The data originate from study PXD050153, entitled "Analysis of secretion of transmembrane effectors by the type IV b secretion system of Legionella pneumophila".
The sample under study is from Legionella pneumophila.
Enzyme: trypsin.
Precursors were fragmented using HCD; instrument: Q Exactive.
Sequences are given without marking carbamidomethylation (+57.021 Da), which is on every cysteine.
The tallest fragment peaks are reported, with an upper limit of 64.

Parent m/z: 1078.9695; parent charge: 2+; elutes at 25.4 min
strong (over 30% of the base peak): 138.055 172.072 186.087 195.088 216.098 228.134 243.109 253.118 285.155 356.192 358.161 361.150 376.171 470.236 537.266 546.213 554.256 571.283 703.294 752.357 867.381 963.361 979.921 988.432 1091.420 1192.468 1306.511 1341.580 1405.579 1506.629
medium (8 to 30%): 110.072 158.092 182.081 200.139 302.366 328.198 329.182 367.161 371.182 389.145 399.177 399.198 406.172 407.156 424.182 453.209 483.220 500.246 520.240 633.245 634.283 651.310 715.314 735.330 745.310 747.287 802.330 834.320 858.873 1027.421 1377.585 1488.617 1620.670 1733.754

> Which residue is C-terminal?
Tyrosine, symbol Y.

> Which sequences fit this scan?
HGGFM(ox)SGGSEQTNVTNLGNAY
Confidence in the match: almost certain

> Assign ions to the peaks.
y1	182.081
y2	253.118
y3	367.161
y4	424.182
y5	537.266
y6	651.310
y7	752.357
b2	195.088
b4	399.177
b5	546.213
b6	633.245
b8	747.287
b9	834.320
b10	963.361
b11	1091.420
b12	1192.468
b13	1306.511
b14	1405.579
b14++	703.294
b15	1506.629
b16	1620.670
b17	1733.754
b17++	867.381
b20++	988.432
y4-H2O	406.172
y4-NH3	407.156
y5-NH3	520.240
y6-NH3	634.283
y7-NH3	735.330
b11-CH4SO	1027.421
b14-CH4SO	1341.580
b15-H2O	1488.617
b15-NH3++	745.310
b16-NH3++	802.330
b17-NH3++	858.873
b20-NH3++	979.921
a4	371.182
a14	1377.585
int NA-CO	158.092
int GN	172.072
int NA	186.087
int NL-CO	200.139
int TN	216.098
int NL	228.134
int GNA	243.109
int NLG	285.155
int TNL	329.182
int LGNA	356.192
int NLGN	399.198
imm(H)	110.072